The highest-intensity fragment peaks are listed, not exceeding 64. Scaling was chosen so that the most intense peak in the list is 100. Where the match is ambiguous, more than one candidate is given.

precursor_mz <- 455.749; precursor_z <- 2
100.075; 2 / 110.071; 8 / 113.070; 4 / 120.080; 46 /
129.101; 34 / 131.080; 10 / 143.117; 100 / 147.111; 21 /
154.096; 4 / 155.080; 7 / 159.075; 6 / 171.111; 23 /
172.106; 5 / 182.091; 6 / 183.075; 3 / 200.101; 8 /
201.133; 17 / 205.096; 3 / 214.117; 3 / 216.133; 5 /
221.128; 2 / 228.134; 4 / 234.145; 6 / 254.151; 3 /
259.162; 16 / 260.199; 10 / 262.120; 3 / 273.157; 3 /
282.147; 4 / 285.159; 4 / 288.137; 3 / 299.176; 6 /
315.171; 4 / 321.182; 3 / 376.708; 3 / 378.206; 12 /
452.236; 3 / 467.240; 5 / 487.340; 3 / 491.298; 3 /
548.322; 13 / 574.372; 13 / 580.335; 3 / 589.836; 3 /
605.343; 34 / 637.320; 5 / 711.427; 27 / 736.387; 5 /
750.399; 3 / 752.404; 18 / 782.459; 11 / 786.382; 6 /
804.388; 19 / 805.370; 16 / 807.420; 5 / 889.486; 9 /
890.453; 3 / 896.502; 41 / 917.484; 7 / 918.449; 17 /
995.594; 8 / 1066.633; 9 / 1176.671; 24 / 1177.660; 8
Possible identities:
1) GTFGGLGSKS (high, 99%)
Elemental formula: C39H63N11O14
Theoretical neutral mass: 909.4556 Da
Intensity explained: 24%
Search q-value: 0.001
From protein: Neuroblast differentiation-associated protein AHNAK (AHNAK, Q09666)
Protein positions: 5823-5832
Protein's organism: Homo sapiens
Precursor neutral mass: 909.483 Da
Order not fixed by the main ion series: G1-T2, K9-S10
Matched peaks:
100.075; 2 = none / 110.071; 8 = none / 113.070; 4 = none / 120.080; 46 = immonium F /
129.101; 34 = none / 131.080; 10 = a2 / 143.117; 100 = none / 147.111; 21 = none /
154.096; 4 = none / 155.080; 7 = none / 159.075; 6 = b2 / 171.111; 23 = none /
172.106; 5 = none / 182.091; 6 = none / 183.075; 3 = none / 200.101; 8 = none /
201.133; 17 = none / 205.096; 3 = none / 214.117; 3 = none / 216.133; 5 = y2-H2O /
221.128; 2 = none / 228.134; 4 = none / 234.145; 6 = y2 / 254.151; 3 = none /
259.162; 16 = none / 260.199; 10 = none / 262.120; 3 = int. FGG / 273.157; 3 = int. GSK /
282.147; 4 = none / 285.159; 4 = int. GGLG / 288.137; 3 = b3-H2O / 299.176; 6 = none /
315.171; 4 = int. GLGS / 321.182; 3 = y3 / 376.708; 3 = y8++ / 378.206; 12 = y4 /
452.236; 3 = none / 467.240; 5 = none / 487.340; 3 = none / 491.298; 3 = y5 /
548.322; 13 = y6 / 574.372; 13 = none / 580.335; 3 = none / 589.836; 3 = none /
605.343; 34 = y7 / 637.320; 5 = none / 711.427; 27 = none / 736.387; 5 = none /
750.399; 3 = none / 752.404; 18 = y8 / 782.459; 11 = none / 786.382; 6 = none /
804.388; 19 = none / 805.370; 16 = none / 807.420; 5 = none / 889.486; 9 = none /
890.453; 3 = none / 896.502; 41 = none / 917.484; 7 = none / 918.449; 17 = none /
995.594; 8 = none / 1066.633; 9 = none / 1176.671; 24 = none / 1177.660; 8 = none

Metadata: The sample was sourced from Homo sapiens. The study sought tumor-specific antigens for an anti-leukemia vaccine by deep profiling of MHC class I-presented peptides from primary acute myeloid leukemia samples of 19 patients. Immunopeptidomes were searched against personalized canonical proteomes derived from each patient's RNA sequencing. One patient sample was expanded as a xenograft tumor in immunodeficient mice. Sample details: material: leukemic blasts; clinical group: acute myeloid leukemia; extract: MHC class I peptides. Sample preparation did not include digestion with a protease. Measured on Q Exactive HF.